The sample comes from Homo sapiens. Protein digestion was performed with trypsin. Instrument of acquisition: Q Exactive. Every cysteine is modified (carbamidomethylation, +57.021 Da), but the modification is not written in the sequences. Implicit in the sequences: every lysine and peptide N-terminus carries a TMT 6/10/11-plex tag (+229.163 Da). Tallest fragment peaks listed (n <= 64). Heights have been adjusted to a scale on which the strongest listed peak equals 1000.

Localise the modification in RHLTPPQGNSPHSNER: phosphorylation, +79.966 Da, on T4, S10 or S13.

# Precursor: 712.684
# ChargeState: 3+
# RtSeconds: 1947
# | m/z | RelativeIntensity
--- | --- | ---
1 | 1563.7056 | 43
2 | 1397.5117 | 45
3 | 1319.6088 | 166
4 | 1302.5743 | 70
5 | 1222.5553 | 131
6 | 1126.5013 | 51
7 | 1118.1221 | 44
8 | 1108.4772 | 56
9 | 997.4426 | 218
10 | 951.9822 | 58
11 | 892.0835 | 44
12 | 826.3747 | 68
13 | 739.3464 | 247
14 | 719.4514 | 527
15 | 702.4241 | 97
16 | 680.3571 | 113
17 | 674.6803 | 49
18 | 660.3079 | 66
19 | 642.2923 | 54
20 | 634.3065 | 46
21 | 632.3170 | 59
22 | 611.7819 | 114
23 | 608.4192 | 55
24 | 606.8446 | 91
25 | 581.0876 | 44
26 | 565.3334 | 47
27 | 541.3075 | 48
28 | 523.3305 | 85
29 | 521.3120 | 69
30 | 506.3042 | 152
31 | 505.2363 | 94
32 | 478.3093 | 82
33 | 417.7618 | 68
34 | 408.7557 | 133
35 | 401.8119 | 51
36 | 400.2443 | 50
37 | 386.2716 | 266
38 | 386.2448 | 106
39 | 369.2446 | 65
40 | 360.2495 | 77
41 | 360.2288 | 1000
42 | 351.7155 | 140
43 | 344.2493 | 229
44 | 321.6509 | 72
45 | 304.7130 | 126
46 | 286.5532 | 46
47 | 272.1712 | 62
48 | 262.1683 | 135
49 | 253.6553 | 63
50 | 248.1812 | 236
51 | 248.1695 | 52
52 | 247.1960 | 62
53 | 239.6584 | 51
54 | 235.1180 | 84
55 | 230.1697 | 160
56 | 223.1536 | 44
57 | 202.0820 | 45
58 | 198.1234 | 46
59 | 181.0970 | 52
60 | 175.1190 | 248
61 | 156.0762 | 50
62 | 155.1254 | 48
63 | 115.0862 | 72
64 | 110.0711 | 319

A modification at T4 accounts for y9 at 997.4426, y11 at 1222.5553 and y12 at 1319.6088, whereas one at S10 does not. The ion evidence from y6 at 739.3464, y9 at 997.4426 and y12 at 1319.6088 matches a modified T4 and not a modification on S13. With the modification at T4, the peptide reads RHLT[Phospho]PPQGNSPHSNER.

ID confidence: very high
Explained peaks: b4-H3PO4^2+ at 360.2288 | b4-H3PO4 at 719.4514 | imm(H) at 110.0711 | b1 at 386.2716 | y1 at 175.1190 | y6 at 739.3464 | y9 at 997.4426 | y12 at 1319.6088 | intact tag at 230.1697 | b2-NH3 at 506.3042 | b2^2+ at 262.1683 | b5-H3PO4^2+ at 408.7557 | y11 at 1222.5553 | y11^2+ at 611.7819 | y4 at 505.2363 | b9-H3PO4^2+ at 606.8446 | b2 at 523.3305 | int PH at 235.1180 | y5^2+ at 321.6509 | y12-NH3 at 1302.5743 | b7-H3PO4^2+ at 521.3120 | y7 at 826.3747 | y12^2+ at 660.3079 | b2-NH3^2+ at 253.6553 | y10-NH3 at 1108.4772 | a3 at 608.4192 | y5 at 642.2923 | int NS at 202.0820